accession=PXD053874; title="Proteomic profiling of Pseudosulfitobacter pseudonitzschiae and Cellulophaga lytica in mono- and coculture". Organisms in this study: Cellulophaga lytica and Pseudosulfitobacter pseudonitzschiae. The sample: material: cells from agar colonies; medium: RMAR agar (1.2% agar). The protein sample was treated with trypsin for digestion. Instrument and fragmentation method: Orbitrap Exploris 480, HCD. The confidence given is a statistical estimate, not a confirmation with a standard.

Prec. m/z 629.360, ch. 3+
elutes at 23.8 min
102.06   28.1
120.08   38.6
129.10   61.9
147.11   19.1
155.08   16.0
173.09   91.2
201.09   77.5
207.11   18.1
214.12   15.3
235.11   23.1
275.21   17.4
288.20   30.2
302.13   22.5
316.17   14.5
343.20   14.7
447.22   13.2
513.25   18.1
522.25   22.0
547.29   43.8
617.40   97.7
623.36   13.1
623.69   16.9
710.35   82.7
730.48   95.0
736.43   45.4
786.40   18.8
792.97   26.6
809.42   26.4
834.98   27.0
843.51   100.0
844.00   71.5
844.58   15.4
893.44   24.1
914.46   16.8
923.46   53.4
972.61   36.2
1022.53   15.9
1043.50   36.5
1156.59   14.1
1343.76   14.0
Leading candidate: AETLKDQQELITQLKK (0.99)
Elemental formula: C82H144N22O28 | Monoisotopic mass: 1885.0520 Da | Matched intensity: 58% | Bonds covered: 11 of 15 | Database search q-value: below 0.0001 | Protein match: Saccharopine dehydrogenase [NAD(+), L-lysine-forming] (Celly_2261, F0RFV6) | Residues: 157-172
Fragment ions:
y5+	617.40
y6+	730.48
a2+	173.09
b2+	201.09
y1-H2O+	129.10
y12++	736.43
b9+	1043.50
y8+	972.61
imm E	102.06
y14-NH3++	834.98
y13++	792.97
b3+	302.13
b9++	522.25
y1+	147.11
b7+	786.40
b9-H2O++	513.25
y2+	275.21
parent-NH3+++	623.69
b8+	914.46
internal ITQ	343.20
b10+	1156.59
y11+	1343.76
parent-H2O+++	623.36
Likely interfering peptide: FSVNVYGNQTK, charge 2, m/z 628.82; its peaks: b2+ 235.11, b5+ 547.29, b6+ 710.35, y7+ 809.42, y8+ 923.46, y9+ 1022.53